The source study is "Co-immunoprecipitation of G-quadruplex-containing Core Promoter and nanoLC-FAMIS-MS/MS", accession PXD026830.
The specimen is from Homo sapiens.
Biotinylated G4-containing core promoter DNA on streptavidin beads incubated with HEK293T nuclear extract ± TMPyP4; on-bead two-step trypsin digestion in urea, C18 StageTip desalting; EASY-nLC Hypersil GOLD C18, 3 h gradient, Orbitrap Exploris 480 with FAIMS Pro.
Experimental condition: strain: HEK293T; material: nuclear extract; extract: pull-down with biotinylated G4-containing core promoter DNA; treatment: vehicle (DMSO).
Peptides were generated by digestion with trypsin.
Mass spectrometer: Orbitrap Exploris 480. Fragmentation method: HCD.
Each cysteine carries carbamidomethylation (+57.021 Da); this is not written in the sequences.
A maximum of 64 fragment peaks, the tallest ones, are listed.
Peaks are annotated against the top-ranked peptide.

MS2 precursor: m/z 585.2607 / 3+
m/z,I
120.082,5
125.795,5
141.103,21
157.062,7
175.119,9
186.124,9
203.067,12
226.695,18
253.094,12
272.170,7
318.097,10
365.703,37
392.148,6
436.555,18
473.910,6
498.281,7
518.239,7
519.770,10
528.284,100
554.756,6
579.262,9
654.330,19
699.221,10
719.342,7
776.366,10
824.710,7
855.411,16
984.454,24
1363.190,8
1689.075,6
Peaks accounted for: [(175.119, "y1+"), (272.170, "y2+"), (365.703, "y6++"), (528.284, "y9++"), (654.330, "y11++"), (776.366, "y13++"), (203.067, "b2+"), (318.097, "b3+"), (699.221, "b6+"), (498.281, "y4-NH3+"), (519.770, "y9-NH3++"), (579.262, "precursor-H2O+++"), (253.094, "HD internal")]
What it could be:
- SDDEHDPLDNTSRPR (prob. 99%)
Modifications: none; Formula: C69H108N24O30; Monoisotopic mass: 1752.7663 Da; Explained intensity: 59%; Cleavages seen: 7 of 14; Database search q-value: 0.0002; Protein's organism: Homo sapiens; Precursor neutral mass: 1752.760 Da